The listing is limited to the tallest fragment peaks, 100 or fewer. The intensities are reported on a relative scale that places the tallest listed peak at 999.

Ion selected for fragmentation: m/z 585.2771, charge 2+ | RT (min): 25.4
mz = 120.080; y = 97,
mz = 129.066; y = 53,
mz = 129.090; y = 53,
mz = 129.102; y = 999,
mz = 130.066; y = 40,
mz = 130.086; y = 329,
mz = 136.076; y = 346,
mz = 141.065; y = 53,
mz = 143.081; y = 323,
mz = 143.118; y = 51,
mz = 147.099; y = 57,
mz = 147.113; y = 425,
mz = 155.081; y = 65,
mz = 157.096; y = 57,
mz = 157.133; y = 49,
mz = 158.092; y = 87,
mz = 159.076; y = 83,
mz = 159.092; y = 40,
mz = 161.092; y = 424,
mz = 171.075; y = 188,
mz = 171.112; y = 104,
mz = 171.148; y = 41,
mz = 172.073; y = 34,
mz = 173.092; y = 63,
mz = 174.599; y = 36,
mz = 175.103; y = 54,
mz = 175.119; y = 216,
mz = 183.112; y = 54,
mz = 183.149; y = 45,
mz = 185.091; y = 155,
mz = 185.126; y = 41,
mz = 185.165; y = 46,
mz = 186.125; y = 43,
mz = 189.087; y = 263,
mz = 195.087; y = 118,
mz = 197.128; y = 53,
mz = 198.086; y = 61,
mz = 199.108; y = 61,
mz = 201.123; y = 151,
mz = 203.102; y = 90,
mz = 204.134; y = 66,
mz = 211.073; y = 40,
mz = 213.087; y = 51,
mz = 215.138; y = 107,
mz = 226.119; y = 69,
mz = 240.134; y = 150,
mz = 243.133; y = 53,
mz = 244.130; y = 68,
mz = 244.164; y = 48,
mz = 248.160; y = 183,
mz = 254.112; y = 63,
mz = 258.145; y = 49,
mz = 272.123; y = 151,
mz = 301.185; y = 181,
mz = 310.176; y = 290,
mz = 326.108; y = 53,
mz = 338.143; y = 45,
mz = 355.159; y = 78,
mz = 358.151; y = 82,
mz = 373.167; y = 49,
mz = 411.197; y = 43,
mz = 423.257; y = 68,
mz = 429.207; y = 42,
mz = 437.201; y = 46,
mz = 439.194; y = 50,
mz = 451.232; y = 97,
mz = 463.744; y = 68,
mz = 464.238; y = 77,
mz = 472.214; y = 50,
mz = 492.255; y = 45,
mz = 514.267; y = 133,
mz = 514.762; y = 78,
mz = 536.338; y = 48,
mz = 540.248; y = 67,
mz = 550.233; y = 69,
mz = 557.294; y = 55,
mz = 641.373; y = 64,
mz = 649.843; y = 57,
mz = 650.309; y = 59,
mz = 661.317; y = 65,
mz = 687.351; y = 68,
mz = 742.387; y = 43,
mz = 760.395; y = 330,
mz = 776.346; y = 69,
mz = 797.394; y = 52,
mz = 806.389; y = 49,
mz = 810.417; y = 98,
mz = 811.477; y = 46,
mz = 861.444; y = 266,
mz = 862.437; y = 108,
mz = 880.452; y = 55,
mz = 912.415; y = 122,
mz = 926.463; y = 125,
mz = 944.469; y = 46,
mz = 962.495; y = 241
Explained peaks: 147.113 y1 +K, 248.160 y2 +T, 464.238 y4 +TD, 650.309 y5 +W, 797.394 y6 +F, 912.415 y7 +D, 258.145 b2 +EK, 373.167 b3 +D, 129.102 y1-H2O, 130.086 y1-NH3, 240.134 b2-H2O, 355.159 b3-H2O, 120.080 F immonium, 159.092 W immonium
Candidate sequences: {"EKDFWTDTK": 0.99}
Mods: none | Calculated mass: 1168.5401 Da | Precursor mass error: -0.3 ppm | Backbone bonds with an ion: 6 of 8 | Measured neutral mass: 1168.540 Da | Residues the ladder does not order: E1-K2, T6-D7

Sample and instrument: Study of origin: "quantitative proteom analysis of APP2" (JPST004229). Material from Arabidopsis thaliana was analysed. For digestion, trypsin was used. Measured on Orbitrap Exploris 480 (HCD).